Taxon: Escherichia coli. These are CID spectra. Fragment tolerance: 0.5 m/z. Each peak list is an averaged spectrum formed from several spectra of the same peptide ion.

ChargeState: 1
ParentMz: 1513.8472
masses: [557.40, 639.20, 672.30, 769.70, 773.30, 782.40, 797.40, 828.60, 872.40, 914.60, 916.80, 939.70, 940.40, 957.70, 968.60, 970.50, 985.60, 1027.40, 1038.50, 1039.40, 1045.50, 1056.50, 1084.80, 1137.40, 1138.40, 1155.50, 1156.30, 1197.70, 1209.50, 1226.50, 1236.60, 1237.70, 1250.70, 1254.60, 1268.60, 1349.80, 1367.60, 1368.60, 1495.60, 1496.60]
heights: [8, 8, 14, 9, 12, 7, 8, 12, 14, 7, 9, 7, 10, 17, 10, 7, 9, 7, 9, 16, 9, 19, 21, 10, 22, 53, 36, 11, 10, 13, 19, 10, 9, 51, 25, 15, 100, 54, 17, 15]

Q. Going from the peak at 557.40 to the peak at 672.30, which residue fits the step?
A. The interval measures 114.90 and matches aspartate (D), residue mass 115.03.

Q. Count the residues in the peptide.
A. Residues: 14.

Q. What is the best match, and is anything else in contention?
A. GLIGKEEDDVVVIK, confident, 99%

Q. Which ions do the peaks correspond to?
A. y5 at 557.40; y6 at 672.30; b10-H2O at 1038.50; y9 at 1045.50; b10 at 1056.50; b11-H2O at 1137.40; b11 at 1155.50; b11 M+1 at 1156.30; a12 at 1226.50; b12-H2O at 1236.60; b12-H2O M+1 at 1237.70; b12 at 1254.60; b13-H2O at 1349.80; b13 at 1367.60; b13 M+1 at 1368.60

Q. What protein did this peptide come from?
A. Transcription elongation factor GreA (greA, P0A6W5), residues 129 to 142.